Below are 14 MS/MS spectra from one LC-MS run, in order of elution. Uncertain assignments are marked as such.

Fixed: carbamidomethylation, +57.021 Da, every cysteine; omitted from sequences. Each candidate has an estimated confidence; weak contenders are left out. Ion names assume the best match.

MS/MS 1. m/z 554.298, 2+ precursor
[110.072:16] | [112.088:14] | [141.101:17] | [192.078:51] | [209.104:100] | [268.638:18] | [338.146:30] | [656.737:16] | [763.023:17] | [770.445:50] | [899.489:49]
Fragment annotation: 770.445 -> y7, 899.489 -> y8, 209.104 -> b2, 338.146 -> b3, 110.072 -> Imm-H, 112.088 -> Imm-R-NH3
Proposed peptide: AHEALGERPK
Assignment confidence: about even

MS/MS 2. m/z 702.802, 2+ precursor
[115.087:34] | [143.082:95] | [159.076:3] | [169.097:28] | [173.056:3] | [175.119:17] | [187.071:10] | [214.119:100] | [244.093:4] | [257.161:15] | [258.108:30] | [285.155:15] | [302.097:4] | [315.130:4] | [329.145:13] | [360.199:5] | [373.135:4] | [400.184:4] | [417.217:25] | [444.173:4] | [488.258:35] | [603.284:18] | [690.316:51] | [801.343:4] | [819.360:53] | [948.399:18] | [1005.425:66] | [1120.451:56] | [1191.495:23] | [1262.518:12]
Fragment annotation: 175.119 -> y1, 360.199 -> y3, 417.217 -> y4, 488.258 -> y5, 603.284 -> y6, 690.316 -> y7, 819.360 -> y8, 948.399 -> y9, 1005.425 -> y10, 1120.451 -> y11, 1191.495 -> y12, 1262.518 -> y13, 143.082 -> b2, 214.119 -> b3, 285.155 -> b4, 400.184 -> b5, 801.343 -> y8-H2O, 115.087 -> a2, 257.161 -> a4, 159.076 -> internal AD-CO, 173.056 -> internal DG, 187.071 -> internal AD, 244.093 -> internal ADG, 258.108 -> internal AAD, 302.097 -> internal DGE, 315.130 -> internal AADG, 329.145 -> internal AAAD, 373.135 -> internal ADGE
Proposed peptide: AAAADGEESDAGGQR
Assignment confidence: almost certain
Share of listed intensity explained: 96%; Source protein: Poly(A) polymerase I (pcnB, Q1D9A9)

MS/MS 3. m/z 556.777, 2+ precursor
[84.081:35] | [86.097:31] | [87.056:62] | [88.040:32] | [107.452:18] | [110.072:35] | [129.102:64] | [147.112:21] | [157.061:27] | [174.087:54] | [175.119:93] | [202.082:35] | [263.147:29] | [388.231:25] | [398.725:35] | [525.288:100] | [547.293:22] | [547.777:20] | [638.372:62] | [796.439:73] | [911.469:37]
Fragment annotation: 175.119 -> y1, 388.231 -> y3, 525.288 -> y4, 638.372 -> y5, 796.439 -> y7, 398.725 -> y7^2+, 911.469 -> y8, 202.082 -> b2, 87.056 -> a1, 174.087 -> a2, 86.097 -> Imm-L/I, 88.040 -> Imm-D, 110.072 -> Imm-H
Proposed peptide: NSDGTLHNVR
Assignment confidence: almost certain
Share of listed intensity explained: 74%; Source protein: Lipoprotein (MXAN_5315, Q1D1K7)

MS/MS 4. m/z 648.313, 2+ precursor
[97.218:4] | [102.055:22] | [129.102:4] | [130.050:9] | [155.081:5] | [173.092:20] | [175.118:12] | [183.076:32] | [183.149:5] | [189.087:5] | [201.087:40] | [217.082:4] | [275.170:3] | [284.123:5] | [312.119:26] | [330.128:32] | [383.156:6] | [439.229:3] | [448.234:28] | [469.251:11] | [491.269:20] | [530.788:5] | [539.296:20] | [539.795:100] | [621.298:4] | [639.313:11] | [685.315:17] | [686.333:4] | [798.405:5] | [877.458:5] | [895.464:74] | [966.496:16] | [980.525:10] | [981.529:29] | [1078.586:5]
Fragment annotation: 275.170 -> y3, 469.251 -> y5, 685.315 -> y7, 798.405 -> y8, 895.464 -> y9, 448.234 -> y9^2+, 966.496 -> y10, 201.087 -> b2, 330.128 -> b3, 129.102 -> y1-H2O, 877.458 -> y9-H2O, 439.229 -> y9-H2O^2+, 183.076 -> b2-H2O, 312.119 -> b3-H2O, 383.156 -> b4-H2O, 102.055 -> a1, 173.092 -> a2, 639.313 -> prec-H2O^2+, 189.087 -> internal SE-CO, 217.082 -> internal SE, 621.298 -> internal PLSEGH
Proposed peptide: EAEAPLSEGHGAK
Assignment confidence: almost certain
Share of listed intensity explained: 61%; Source protein: Response regulator/GGDEF domain protein (MXAN_5340, Q1D1I3)

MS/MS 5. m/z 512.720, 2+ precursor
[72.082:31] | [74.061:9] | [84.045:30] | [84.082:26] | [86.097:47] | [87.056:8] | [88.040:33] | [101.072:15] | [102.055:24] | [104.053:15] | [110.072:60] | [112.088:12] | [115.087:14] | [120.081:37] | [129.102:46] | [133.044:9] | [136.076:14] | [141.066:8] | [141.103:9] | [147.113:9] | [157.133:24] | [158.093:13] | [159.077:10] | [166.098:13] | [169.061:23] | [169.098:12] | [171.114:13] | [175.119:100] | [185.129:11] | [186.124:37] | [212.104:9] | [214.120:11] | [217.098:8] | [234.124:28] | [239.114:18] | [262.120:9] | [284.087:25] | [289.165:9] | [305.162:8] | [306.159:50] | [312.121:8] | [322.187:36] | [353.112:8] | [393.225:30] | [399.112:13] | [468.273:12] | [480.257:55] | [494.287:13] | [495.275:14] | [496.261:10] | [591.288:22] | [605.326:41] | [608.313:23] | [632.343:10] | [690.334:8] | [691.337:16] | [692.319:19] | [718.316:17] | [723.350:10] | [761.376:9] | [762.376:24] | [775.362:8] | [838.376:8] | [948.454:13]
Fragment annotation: 175.119 -> y1, 322.187 -> y2, 393.225 -> y3, 480.257 -> y4, 608.313 -> y5, 838.376 -> y7, 158.093 -> y1-NH3, 305.162 -> y2-NH3, 591.288 -> y5-NH3, 169.061 -> b2-H2O, 284.087 -> b3-H2O, 399.112 -> b4-H2O, 102.055 -> a1, 159.077 -> a2, 84.045 -> Imm-E-H2O, 88.040 -> Imm-D, 101.072 -> Imm-Q, 112.088 -> Imm-R-NH3, 120.081 -> Imm-F
Proposed peptide: EGDDQSAFR
Assignment confidence: almost certain
Share of listed intensity explained: 39%; Source protein: Uncharacterized protein (MXAN_1372, Q1DCJ4)

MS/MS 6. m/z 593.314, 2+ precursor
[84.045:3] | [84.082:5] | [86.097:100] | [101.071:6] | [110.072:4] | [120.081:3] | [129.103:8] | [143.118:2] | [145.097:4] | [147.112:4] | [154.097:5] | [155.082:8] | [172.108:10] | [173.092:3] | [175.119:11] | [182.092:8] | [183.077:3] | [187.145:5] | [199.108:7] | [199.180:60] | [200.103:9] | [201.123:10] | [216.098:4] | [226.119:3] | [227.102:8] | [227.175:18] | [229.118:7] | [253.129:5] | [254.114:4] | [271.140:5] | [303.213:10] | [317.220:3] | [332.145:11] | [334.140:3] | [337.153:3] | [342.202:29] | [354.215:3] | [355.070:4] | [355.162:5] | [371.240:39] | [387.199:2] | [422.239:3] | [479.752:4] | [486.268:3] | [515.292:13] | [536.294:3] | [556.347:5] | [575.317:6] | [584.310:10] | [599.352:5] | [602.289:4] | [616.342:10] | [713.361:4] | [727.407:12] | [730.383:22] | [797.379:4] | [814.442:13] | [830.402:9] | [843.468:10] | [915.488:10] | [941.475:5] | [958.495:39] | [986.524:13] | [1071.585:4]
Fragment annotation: 175.119 -> y1, 371.240 -> y3, 486.268 -> y4, 599.352 -> y5, 727.407 -> y7, 814.442 -> y8, 915.488 -> y9, 986.524 -> y10, 200.103 -> b2, 271.140 -> b3, 354.215 -> y3-NH3, 182.092 -> b2-H2O, 183.077 -> b2-NH3, 253.129 -> b3-H2O, 254.114 -> b3-NH3, 355.162 -> b4-NH3, 797.379 -> b9-H2O, 101.071 -> a1, 172.108 -> a2, 584.310 -> prec-H2O^2+, 145.097 -> internal AT-CO, 155.082 -> internal AT-H2O, 173.092 -> internal AT, 201.123 -> internal LD-CO, 216.098 -> internal SGA, 229.118 -> internal LD, 84.045 -> Imm-Q-NH3, 86.097 -> Imm-L/I
Proposed peptide: QAATSGALDPVR
Assignment confidence: almost certain
Share of listed intensity explained: 48%; Source protein: Acyl-CoA dehydrogenase (MXAN_5616, Q1D0R8)
Probable second peptide in the scan: IIDINTPDRK/2 at m/z 592.84, with 147.112 -> y1, 227.175 -> b2, 303.213 -> y2, 342.202 -> b3, 515.292 -> y4, 616.342 -> y5, 730.383 -> y6, 843.468 -> y7, 958.495 -> y8, 1071.585 -> y9

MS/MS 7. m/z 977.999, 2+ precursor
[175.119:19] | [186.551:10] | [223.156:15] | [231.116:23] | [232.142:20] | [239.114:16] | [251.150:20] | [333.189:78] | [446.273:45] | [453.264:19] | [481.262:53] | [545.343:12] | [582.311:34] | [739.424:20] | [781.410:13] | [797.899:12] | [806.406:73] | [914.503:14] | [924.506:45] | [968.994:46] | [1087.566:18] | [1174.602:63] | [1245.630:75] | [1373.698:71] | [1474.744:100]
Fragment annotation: 175.119 -> y1, 232.142 -> y2, 333.189 -> y3, 446.273 -> y4, 545.343 -> y5, 739.424 -> y7, 924.506 -> y9, 1087.566 -> y10, 1174.602 -> y11, 1245.630 -> y12, 1373.698 -> y13, 1474.744 -> y14, 806.406 -> y15^2+, 231.116 -> b2, 481.262 -> b4, 582.311 -> b5, 781.410 -> b7, 797.899 -> y15-NH3^2+, 453.264 -> a4, 968.994 -> prec-H2O^2+, 223.156 -> internal LH-CO, 239.114 -> internal HT, 251.150 -> internal LH
Proposed peptide: MVLHTQASYGQGHVITGR
Assignment confidence: almost certain
Share of listed intensity explained: 97%; Source protein: AMP-binding protein (MXAN_0949, Q1DDR3)

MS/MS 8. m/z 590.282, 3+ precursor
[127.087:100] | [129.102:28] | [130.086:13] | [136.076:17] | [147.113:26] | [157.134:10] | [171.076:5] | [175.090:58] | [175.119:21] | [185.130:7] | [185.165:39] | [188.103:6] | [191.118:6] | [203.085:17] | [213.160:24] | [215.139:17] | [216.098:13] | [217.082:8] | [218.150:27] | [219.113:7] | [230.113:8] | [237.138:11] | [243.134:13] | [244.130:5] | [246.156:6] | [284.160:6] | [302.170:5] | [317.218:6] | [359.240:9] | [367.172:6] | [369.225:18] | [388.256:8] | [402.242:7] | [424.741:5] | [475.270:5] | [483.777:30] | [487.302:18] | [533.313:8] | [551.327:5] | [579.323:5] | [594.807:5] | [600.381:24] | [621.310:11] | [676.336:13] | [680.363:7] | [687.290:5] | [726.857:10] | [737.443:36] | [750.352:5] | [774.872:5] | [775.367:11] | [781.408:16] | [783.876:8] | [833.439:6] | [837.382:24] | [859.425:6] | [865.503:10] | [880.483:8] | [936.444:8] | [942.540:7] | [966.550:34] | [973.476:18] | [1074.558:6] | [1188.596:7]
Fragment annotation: 147.113 -> y1, 218.150 -> y2, 317.218 -> y3, 388.256 -> y4, 680.363 -> y6, 781.408 -> y7, 880.483 -> y8, 1074.558 -> y10, 1188.596 -> y11, 594.807 -> y11^2+, 676.336 -> y12^2+, 726.857 -> y13^2+, 783.876 -> y14^2+, 203.085 -> b2, 129.102 -> y1-H2O, 130.086 -> y1-NH3, 774.872 -> y14-H2O^2+, 775.367 -> y14-NH3^2+, 175.090 -> a2, 136.076 -> Imm-Y
Proposed peptide: AMNTYNGHVTYEAVAK
Assignment confidence: almost certain
Share of listed intensity explained: 32%; Source protein: Alanine dehydrogenase (ald, Q1D4V2)

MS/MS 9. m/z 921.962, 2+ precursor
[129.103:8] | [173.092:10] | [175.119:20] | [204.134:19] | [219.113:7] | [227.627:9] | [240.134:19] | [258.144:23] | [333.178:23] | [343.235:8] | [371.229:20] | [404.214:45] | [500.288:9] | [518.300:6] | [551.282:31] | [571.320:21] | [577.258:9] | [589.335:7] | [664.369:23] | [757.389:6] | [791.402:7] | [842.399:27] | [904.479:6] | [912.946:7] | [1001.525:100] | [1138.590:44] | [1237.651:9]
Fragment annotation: 175.119 -> y1, 577.258 -> y5, 791.402 -> y7, 904.479 -> y8, 1001.525 -> y9, 1138.590 -> y10, 1237.651 -> y11, 173.092 -> b2, 842.399 -> b9, 912.946 -> prec-H2O^2+
Proposed peptide: TAASSTSVHPLTLSAEDR
Assignment confidence: highly likely
Share of listed intensity explained: 46%; Source protein: PBS lyase HEAT-like repeat protein (MXAN_6961, Q1CWZ7)

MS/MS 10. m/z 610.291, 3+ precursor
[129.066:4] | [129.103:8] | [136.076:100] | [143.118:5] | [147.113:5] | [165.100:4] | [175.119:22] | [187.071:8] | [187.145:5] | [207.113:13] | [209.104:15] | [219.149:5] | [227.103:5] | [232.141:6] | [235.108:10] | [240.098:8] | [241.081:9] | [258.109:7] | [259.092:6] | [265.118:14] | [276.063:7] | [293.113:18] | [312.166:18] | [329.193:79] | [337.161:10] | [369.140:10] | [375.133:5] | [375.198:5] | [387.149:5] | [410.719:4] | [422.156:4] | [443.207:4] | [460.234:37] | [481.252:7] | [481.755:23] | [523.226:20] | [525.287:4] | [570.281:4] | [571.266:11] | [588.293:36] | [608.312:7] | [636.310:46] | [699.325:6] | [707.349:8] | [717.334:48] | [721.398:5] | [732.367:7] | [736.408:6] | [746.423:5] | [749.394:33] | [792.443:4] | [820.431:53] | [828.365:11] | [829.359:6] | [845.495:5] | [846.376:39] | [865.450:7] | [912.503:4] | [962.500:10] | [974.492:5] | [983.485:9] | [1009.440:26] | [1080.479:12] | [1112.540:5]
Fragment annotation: 175.119 -> y1, 232.141 -> y2, 329.193 -> y3, 165.100 -> y3^2+, 460.234 -> y4, 588.293 -> y5, 717.334 -> y6, 846.376 -> y7, 1009.440 -> y8, 1080.479 -> y9, 209.104 -> b2, 337.161 -> b3, 523.226 -> b5, 636.310 -> b6, 749.394 -> b7, 375.198 -> b7^2+, 820.431 -> b8, 410.719 -> b8^2+, 983.485 -> b9, 1112.540 -> b10, 312.166 -> y3-NH3, 443.207 -> y4-NH3, 571.266 -> y5-NH3, 699.325 -> y6-H2O, 828.365 -> y7-H2O, 829.359 -> y7-NH3, 732.367 -> b7-NH3, 608.312 -> a6, 721.398 -> a7, 187.071 -> internal GE, 207.113 -> internal AY-CO, 235.108 -> internal AY, 240.098 -> internal EQ-H2O, 241.081 -> internal EE-H2O, 258.109 -> internal EQ, 259.092 -> internal EE, 265.118 -> internal YE-CO, 293.113 -> internal YE, 369.140 -> internal EEQ-H2O, 387.149 -> internal EEQ, 422.156 -> internal YEE, 136.076 -> Imm-Y
Proposed peptide: AHQGELLAYEEQMPGR
Assignment confidence: almost certain
Share of listed intensity explained: 85%; Source protein: Beta-hydroxylase, aspartyl/asparaginyl family (MXAN_4419, Q1D433)

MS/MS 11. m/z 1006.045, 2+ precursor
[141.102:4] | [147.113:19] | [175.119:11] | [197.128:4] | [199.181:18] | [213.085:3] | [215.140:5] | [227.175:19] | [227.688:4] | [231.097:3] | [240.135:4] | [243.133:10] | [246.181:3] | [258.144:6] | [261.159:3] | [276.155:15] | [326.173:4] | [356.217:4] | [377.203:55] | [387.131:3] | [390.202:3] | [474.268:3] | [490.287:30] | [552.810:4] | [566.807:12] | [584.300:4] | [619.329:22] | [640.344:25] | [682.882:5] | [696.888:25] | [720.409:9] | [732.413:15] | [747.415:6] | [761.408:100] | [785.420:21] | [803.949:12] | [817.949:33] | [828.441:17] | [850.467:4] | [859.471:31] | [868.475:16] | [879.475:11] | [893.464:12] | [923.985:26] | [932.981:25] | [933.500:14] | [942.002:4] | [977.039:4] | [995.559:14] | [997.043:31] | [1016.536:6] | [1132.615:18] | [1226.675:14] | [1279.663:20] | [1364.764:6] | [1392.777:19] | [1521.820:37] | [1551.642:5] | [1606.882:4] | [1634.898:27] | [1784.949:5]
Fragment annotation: 147.113 -> y1, 276.155 -> y2, 377.203 -> y3, 490.287 -> y4, 619.329 -> y5, 732.413 -> y6, 879.475 -> y7, 1016.536 -> y8, 1226.675 -> y10, 720.409 -> y12^2+, 828.441 -> y14^2+, 1784.949 -> y15, 227.175 -> b2, 356.217 -> b3, 785.420 -> b7, 995.559 -> b9, 1132.615 -> b10, 566.807 -> b10^2+, 1279.663 -> b11, 640.344 -> b11^2+, 1392.777 -> b12, 696.888 -> b12^2+, 1521.820 -> b13, 761.408 -> b13^2+, 1634.898 -> b14, 817.949 -> b14^2+, 868.475 -> b15^2+, 932.981 -> b16^2+, 258.144 -> y2-H2O, 1364.764 -> y11-H2O, 682.882 -> y11-H2O^2+, 859.471 -> b15-H2O^2+, 923.985 -> b16-H2O^2+, 199.181 -> a2, 997.043 -> prec-H2O^2+, 197.128 -> internal IT-H2O, 213.085 -> internal TE-H2O, 215.140 -> internal IT, 231.097 -> internal TE, 243.133 -> internal LE, 261.159 -> internal FL, 390.202 -> internal FLE
Proposed peptide: ILESEGRPLHFLEITEK
Assignment confidence: almost certain
Share of listed intensity explained: 88%; Source protein: HTH HARE-type domain-containing protein (MXAN_4155, Q1D4U3)

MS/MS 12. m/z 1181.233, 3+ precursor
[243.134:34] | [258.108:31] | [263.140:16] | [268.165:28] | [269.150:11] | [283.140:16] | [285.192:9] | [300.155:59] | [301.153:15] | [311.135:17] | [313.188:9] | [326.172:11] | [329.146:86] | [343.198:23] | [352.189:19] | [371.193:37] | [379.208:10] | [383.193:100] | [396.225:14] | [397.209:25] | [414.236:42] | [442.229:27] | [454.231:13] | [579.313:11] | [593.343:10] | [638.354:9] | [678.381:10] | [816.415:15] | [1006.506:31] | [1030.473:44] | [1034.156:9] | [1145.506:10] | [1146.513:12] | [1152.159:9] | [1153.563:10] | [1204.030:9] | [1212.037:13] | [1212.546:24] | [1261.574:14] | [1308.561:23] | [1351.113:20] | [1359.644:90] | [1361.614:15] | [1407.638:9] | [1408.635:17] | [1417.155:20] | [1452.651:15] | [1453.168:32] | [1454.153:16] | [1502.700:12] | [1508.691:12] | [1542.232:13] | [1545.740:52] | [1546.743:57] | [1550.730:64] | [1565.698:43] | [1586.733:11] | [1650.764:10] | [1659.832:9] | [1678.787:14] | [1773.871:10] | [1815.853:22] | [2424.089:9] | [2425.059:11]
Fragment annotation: 379.208 -> y3, 593.343 -> y5, 1030.473 -> y8, 1145.506 -> y9, 1308.561 -> y10, 1407.638 -> y11, 1508.691 -> y12, 1565.698 -> y13, 1678.787 -> y14, 1815.853 -> y15, 1212.037 -> y20^2+, 1261.574 -> y21^2+, 1359.644 -> y23^2+, 1417.155 -> y24^2+, 1452.651 -> y25^2+, 1550.730 -> y27^2+, 243.134 -> b2, 300.155 -> b3, 371.193 -> b4, 442.229 -> b5, 638.354 -> b7, 1146.513 -> y19-NH3^2+, 1351.113 -> y23-NH3^2+, 1408.635 -> y24-NH3^2+, 1542.232 -> y27-NH3^2+, 343.198 -> a4, 414.236 -> a5, 258.108 -> internal EGA, 263.140 -> internal VY, 268.165 -> internal APV, 313.188 -> internal VVN, 329.146 -> internal EGAA, 383.193 -> internal PVAD, 579.313 -> internal PVADPV, 1212.546 -> y20^2+ 13C
Proposed peptide: IEGAAPVADPVVNTNYDHLGTVYDCYNTLFGR
Assignment confidence: almost certain
Share of listed intensity explained: 67%; Source protein: Matrix-associated zinc metalloprotease FibA (fibA, Q1CZD2)

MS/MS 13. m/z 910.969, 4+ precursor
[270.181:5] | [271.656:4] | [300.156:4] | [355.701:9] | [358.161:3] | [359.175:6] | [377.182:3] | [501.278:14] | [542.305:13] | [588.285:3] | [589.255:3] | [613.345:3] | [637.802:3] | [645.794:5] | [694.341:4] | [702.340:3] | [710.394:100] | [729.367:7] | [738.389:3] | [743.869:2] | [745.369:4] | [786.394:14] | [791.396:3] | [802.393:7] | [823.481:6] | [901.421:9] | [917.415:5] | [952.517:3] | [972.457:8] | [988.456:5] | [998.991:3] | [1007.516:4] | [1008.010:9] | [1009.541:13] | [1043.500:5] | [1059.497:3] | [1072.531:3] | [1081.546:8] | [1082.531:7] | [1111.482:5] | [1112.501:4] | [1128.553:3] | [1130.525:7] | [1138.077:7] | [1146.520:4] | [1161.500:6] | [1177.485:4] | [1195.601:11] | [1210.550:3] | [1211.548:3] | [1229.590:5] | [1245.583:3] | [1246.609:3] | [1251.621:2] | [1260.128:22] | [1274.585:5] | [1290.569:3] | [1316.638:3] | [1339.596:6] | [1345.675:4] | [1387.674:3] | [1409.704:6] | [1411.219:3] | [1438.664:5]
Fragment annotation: 542.305 -> y5, 271.656 -> y5^2+, 613.345 -> y6, 710.394 -> y7, 355.701 -> y7^2+, 823.481 -> y8, 952.517 -> y9, 1009.541 -> y10, 377.182 -> b4, 1008.010 -> b22^2+, 1081.546 -> b23^2+, 1138.077 -> b24^2+, 1195.601 -> b25^2+, 1260.128 -> b26^2+, 1409.704 -> b29^2+, 359.175 -> b4-H2O, 998.991 -> b22-H2O^2+, 1072.531 -> b23-H2O^2+, 1251.621 -> b26-NH3^2+, 270.181 -> internal GLV, 300.156 -> internal VEA, 358.161 -> internal LDE
Proposed peptide: GAFTGAQAAHPGLVEAAHGGTLFLDEIGELPAPAQAR
Assignment confidence: highly likely
Share of listed intensity explained: 55%; Source protein: Sigma-54 dependent DNA-binding response regulator (MXAN_5853, Q1D033)

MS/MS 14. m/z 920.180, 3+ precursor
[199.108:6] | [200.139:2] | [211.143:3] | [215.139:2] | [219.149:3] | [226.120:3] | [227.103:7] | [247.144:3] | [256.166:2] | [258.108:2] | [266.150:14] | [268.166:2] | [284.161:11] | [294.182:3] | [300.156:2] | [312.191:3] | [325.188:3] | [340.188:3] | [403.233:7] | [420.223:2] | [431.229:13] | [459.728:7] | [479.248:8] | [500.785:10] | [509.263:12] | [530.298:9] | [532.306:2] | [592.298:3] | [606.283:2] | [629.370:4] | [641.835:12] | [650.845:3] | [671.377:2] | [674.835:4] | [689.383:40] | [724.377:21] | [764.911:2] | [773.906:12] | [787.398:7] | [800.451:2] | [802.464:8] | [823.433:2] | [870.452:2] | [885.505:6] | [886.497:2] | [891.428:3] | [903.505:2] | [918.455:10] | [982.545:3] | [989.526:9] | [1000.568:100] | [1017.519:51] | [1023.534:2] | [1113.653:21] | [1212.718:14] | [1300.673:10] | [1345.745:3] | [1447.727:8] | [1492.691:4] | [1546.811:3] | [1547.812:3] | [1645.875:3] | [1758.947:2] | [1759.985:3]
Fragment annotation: 479.248 -> y5, 689.383 -> y7, 802.464 -> y8, 903.505 -> y9, 1000.568 -> y10, 500.785 -> y10^2+, 1113.653 -> y11, 1212.718 -> y12, 787.398 -> b6, 918.455 -> b7, 459.728 -> b7^2+, 1017.519 -> b8, 509.263 -> b8^2+, 1300.673 -> b11, 650.845 -> b11^2+, 1447.727 -> b12, 724.377 -> b12^2+, 1546.811 -> b13, 773.906 -> b13^2+, 1645.875 -> b14, 823.433 -> b14^2+, 1758.947 -> b15, 671.377 -> y7-H2O, 885.505 -> y9-H2O, 886.497 -> y9-NH3, 982.545 -> y10-H2O, 592.298 -> b10-H2O^2+, 641.835 -> b11-H2O^2+, 764.911 -> b13-H2O^2+, 989.526 -> a8, 199.108 -> internal PT, 211.143 -> internal LP, 215.139 -> internal TL, 219.149 -> internal VF-CO, 227.103 -> internal PE, 247.144 -> internal VF, 266.150 -> internal VPS-H2O, 284.161 -> internal VPS, 294.182 -> internal LPT-H2O, 312.191 -> internal LPT, 340.188 -> internal LPE, 431.229 -> internal PSVF, 530.298 -> internal PSVFV, 629.370 -> internal PSVFVV, 1547.812 -> b13 13C
Proposed peptide: QRLPEYMVPSVFVVLPTLPLSTSGK
Assignment confidence: almost certain
Share of listed intensity explained: 90%; Source protein: Non-ribosomal peptide synthetase/polyketide synthase (MXAN_3779, Q1D5W2)
Probable second peptide in the scan: AIADTLEGVQGIVPELFDGLDADGSTR/3 at m/z 920.46, with 256.166 -> b3, 420.223 -> y4, 606.283 -> y6, 870.452 -> b9, 1492.691 -> y14

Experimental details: The sample is from Myxococcus xanthus DK 1622. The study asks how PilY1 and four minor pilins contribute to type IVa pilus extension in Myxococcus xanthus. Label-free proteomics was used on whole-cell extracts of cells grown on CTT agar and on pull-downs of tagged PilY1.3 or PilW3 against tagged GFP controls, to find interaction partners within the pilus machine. Recorded for this sample: strain: DK1622 derivative. Proteolysis was carried out with trypsin. Analysis was carried out on Q Exactive.